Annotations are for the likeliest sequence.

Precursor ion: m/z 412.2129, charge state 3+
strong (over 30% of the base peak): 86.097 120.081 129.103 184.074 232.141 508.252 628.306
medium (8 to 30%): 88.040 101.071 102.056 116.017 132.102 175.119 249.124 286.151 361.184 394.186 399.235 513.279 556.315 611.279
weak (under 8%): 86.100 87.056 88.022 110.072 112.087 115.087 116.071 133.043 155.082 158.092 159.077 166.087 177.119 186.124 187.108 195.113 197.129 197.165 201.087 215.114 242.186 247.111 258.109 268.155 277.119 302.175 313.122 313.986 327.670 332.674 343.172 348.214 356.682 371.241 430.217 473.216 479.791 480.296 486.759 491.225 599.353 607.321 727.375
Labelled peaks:
175.119,y1 +R
232.141,y2 +G
361.184,y3 +E
508.252,y4 +F
607.321,y5 +V
286.151,b2 +RE
399.235,b3 +I
513.279,b4 +N
628.306,b5 +D
727.375,b6 +V
158.092,y1-NH3
215.114,y2-NH3
343.172,y3-H2O
491.225,y4-NH3
611.279,b5-NH3
371.241,a3
249.124,FE-CO internal
277.119,FE internal
86.097,L/I immonium
87.056,N immonium
88.040,D immonium
102.056,E immonium
112.087,R-NH3 immonium
120.081,F immonium
Putative peptide: REINDVFEGR - 99%
Measured neutral mass: 1233.617 Da

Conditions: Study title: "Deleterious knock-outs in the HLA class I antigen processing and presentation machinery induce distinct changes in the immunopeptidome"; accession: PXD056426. Organism(s): Homo sapiens. Experimental condition: strain: HAP1; material: cultured cells; extract: HLA class I immunopeptides (W6/32 immunoprecipitation). The samples were not digested with a protease. Fragmentation: HCD; instrument: Q Exactive HF.